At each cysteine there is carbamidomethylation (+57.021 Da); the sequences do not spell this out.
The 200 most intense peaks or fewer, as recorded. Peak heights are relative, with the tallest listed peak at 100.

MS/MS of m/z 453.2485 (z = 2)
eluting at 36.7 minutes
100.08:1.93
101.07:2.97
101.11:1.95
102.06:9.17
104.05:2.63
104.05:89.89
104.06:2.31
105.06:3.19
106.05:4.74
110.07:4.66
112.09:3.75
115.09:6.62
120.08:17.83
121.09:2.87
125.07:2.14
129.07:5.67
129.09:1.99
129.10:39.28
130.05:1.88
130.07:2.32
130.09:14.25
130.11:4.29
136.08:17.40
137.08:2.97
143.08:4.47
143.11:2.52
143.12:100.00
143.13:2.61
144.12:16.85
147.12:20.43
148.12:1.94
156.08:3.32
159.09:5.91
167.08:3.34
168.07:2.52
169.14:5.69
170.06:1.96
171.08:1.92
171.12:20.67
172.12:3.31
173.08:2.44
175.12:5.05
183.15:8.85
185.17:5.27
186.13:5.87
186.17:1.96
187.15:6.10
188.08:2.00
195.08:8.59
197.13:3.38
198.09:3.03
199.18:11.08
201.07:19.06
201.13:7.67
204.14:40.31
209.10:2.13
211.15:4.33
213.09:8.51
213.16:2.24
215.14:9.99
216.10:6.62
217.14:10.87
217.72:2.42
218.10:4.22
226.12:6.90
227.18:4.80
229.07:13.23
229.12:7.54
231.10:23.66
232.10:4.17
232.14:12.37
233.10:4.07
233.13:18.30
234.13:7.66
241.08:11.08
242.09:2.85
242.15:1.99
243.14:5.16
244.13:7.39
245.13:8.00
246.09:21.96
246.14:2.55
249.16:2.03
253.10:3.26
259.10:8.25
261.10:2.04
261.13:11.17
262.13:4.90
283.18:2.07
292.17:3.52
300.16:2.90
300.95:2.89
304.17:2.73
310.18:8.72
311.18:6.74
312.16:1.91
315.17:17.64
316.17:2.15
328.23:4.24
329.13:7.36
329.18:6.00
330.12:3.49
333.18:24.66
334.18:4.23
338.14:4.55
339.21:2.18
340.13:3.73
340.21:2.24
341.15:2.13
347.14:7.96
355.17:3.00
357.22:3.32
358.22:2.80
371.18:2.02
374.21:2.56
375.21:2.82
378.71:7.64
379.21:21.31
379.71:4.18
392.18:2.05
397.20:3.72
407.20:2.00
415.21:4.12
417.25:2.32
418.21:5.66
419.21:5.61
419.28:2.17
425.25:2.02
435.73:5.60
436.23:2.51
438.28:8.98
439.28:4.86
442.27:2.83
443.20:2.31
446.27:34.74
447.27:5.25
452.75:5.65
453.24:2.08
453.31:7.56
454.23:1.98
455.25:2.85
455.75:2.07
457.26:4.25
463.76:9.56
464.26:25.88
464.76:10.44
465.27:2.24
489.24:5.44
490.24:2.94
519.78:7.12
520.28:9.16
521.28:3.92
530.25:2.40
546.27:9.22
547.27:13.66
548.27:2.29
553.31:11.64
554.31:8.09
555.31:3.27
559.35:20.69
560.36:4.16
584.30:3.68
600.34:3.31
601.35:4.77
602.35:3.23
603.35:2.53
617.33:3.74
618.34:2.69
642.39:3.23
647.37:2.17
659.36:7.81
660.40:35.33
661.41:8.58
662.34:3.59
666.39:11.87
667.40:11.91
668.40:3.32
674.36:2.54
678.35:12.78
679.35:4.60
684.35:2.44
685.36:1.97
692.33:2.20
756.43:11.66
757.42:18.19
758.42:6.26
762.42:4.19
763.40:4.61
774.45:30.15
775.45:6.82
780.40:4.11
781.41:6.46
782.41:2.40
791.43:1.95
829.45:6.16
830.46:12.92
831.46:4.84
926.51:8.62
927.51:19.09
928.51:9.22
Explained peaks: 101.11: Imm-K; 102.06: Imm-E; 104.05: Imm-M; 105.06: Imm-M isotope; 129.10: y_1-H2O; 130.09: y_1-NH3; 147.12: y_1; 148.12: y_1 isotope; 186.13: y_2-H2O; 204.14: y_2; 218.10: a_2; 229.07: b_2-NH3; 246.09: b_2; 311.18: int NTL-H2O; 315.17: y_3-H2O; 316.17: y_3-H2O isotope; 328.23: int TLL; 329.13: b_3-H2O; 329.18: int NTL; 330.12: b_3-NH3; 333.18: y_3; 334.18: y_3 isotope; 347.14: b_3; 379.21: y_7-NH3^2+; 379.71: y_7-NH3^2+ isotope; 442.27: int NTLL; 443.20: b_4-NH3; 446.27: y_4; 447.27: y_4 isotope; 559.35: y_5; 560.36: y_5 isotope; 642.39: y_6-H2O; 660.40: y_6; 661.41: y_6 isotope; 684.35: b_6-H2O; 685.36: b_6-H2O isotope; 756.43: y_7-H2O; 757.42: y_7-NH3; 758.42: y_7-NH3 isotope; 774.45: y_7; 775.45: y_7 isotope
Candidate: MNTLLEGK
Conf.: confident, 99%
Mods: none; Molecular formula: C38H68N10O13S; Mass error: +15.1 ppm; Cleavages seen: 7 of 7; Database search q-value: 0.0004; Source protein: Enoyl-[acyl-carrier-protein] reductase [NADH] (fabI, A0A2R7ZUC7); Residues: 1-8; Organism: Carnobacterium divergens; Stretches of unproven order: none
Probable co-eluting peptide: AVEEPYLDKYK [z=3] - 171.12: b_2; 300.16: b_3; 310.18: y_2; 438.28: y_3; 553.31: y_4; 666.39: y_5; 829.45: y_6; 926.51: y_7

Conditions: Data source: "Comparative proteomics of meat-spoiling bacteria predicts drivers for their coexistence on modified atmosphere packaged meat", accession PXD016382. Experimental condition: material: bacterial cells; medium: meat simulation medium; time: exponential growth phase. Cleavage enzyme: trypsin. MS/MS on Q Exactive HF-X, fragmentation by HCD.